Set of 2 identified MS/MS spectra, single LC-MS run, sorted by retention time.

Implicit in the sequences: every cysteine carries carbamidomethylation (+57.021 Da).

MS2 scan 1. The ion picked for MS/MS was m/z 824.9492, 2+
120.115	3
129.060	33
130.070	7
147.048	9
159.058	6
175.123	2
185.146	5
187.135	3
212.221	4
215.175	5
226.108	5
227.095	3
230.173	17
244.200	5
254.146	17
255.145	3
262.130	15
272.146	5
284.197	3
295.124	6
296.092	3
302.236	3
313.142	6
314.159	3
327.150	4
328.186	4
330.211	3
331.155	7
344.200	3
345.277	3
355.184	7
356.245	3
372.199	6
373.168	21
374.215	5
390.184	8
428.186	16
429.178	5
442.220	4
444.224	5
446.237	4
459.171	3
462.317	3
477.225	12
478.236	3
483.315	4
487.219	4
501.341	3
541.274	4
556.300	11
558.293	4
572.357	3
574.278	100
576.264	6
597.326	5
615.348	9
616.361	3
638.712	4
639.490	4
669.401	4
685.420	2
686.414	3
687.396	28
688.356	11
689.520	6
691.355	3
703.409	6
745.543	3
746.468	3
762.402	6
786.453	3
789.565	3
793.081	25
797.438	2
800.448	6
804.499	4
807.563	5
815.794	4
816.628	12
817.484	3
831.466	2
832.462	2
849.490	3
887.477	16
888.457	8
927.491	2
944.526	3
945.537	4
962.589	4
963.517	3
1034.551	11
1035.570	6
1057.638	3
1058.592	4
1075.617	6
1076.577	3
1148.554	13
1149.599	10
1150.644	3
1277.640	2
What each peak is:
| m/z | ion |
|---|---|
| 574.28 | y5 |
| 373.17 | y3-NH3 |
| 254.15 | b3-H2O |
| 887.48 | y8 |
| 477.23 | y4 |
| 1034.55 | y9 |
| 615.35 | b6 |
| 800.45 | y7 |
| 762.40 | b7 |
| 1075.62 | b10 |
| 597.33 | b6-H2O |
| 1058.59 | b10-NH3 |
| 944.53 | b9-H2O |
First choice: ASLTKNFSILPSQDK (prob. 0.90)

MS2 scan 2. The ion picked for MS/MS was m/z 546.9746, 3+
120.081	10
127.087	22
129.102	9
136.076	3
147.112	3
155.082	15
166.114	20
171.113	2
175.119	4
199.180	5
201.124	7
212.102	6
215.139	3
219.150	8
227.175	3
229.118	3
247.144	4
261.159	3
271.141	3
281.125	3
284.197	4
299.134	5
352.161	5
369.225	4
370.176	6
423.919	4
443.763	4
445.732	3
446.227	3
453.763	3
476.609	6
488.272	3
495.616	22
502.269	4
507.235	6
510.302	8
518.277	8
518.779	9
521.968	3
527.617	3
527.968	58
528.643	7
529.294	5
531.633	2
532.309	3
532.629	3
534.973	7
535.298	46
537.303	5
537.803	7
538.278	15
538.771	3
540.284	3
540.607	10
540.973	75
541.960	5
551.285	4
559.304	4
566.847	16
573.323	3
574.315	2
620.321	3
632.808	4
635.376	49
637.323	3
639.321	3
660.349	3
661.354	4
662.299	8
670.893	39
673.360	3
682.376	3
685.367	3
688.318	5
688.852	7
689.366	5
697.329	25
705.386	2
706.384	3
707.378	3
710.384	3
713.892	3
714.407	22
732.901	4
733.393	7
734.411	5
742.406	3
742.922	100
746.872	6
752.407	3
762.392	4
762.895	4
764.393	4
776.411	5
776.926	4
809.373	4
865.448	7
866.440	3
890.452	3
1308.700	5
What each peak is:
| m/z | ion |
|---|---|
| 742.92 | y13(2+) |
| 540.97 | prec-H2O(3+) |
| 527.97 | y14(3+) |
| 635.38 | y10(2+) |
| 670.89 | y11(2+) |
| 127.09 | a2 |
| 714.41 | y12(2+) |
| 495.62 | y13(3+) |
| 166.11 | y2(2+) |
| 566.85 | y9(2+) |
| 155.08 | b2 |
| 510.30 | y8(2+) |
| 733.39 | b8 |
| 476.61 | y12(3+) |
| 212.10 | b3 |
| 507.24 | b6 |
| 370.18 | b5 |
| 1308.70 | b13 |
| 734.41 | y13-NH3(2+) |
| 299.13 | b4 |
| 199.18 | int IL-CO |
| 352.16 | b5-H2O |
| 732.90 | b14(2+) |
| 284.20 | int ILG |
| 175.12 | y1 |
| 227.18 | int IL |
| 136.08 | imm(Y) |
| 620.32 | b7 |
| 281.13 | b4-H2O |
| 271.14 | a4 |
| 453.76 | y7(2+) |
| 171.11 | int LG |
First choice: GPGSAHILGYLIERR (prob. 0.99)

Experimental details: The sample: run type: standard. Ions fragmented via HCD. No biological sample was used; the peptides were synthesised.